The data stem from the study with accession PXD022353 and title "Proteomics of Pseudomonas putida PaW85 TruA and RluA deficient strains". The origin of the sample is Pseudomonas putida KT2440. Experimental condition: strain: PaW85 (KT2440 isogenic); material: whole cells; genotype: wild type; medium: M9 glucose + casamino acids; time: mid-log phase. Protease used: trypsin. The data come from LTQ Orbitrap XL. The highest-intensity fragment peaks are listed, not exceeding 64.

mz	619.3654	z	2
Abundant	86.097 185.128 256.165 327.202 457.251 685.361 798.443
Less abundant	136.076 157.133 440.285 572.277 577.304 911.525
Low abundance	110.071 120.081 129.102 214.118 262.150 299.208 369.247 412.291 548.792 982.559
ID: IAAALLIDPQGR
ID confidence: near certain, 99%
PTMs: none
Elemental formula: C55H96N16O16
Precursor mass error: -2.2 ppm
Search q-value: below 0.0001
Protein match: MutT/nudix family protein (PP_1062, Q88NZ1)
Order taken from the database: I1-A2, P9-R12
Peak assignments: 86.097 is L/I immonium | 157.133 is a2 | 185.128 is b2 | 214.118 is int(AAA) | 256.165 is b3 | 299.208 is a4 | 327.202 is b4 | 369.247 is int(AALL) | 412.291 is a5 | 440.285 is b5 | 457.251 is y4 | 572.277 is y5 | 685.361 is y6 | 798.443 is y7 | 911.525 is y8 | 982.559 is y9